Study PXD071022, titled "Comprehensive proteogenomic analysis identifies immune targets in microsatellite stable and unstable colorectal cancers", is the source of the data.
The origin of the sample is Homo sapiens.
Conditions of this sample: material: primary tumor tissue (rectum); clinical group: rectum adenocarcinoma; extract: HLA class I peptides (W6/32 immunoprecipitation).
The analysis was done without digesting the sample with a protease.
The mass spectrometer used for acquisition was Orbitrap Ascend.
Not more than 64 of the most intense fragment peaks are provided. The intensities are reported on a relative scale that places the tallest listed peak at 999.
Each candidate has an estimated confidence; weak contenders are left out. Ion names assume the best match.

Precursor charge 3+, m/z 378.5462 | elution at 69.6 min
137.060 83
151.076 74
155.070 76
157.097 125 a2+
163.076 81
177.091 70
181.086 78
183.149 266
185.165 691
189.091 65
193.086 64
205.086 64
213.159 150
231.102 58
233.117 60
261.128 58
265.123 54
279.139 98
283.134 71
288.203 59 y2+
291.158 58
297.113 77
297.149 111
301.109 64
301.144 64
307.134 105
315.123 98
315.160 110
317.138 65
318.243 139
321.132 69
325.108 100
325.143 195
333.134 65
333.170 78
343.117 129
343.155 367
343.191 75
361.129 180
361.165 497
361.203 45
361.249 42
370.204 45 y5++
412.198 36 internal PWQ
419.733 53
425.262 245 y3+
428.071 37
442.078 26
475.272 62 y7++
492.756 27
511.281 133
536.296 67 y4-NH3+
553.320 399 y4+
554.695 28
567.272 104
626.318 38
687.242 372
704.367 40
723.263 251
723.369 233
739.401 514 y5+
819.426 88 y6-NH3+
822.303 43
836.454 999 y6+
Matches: {"SPLPWQHRL": "99%"}
Monoisotopic mass: 1132.6142 Da | Cleavages seen: 6 of 8 | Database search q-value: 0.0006 | Protein match: Basement membrane-specific heparan sulfate proteoglycan core protein (HSPG2, P98160) | Protein positions: 3250-3258 | Species: Homo sapiens | Measured neutral mass: 1132.617 Da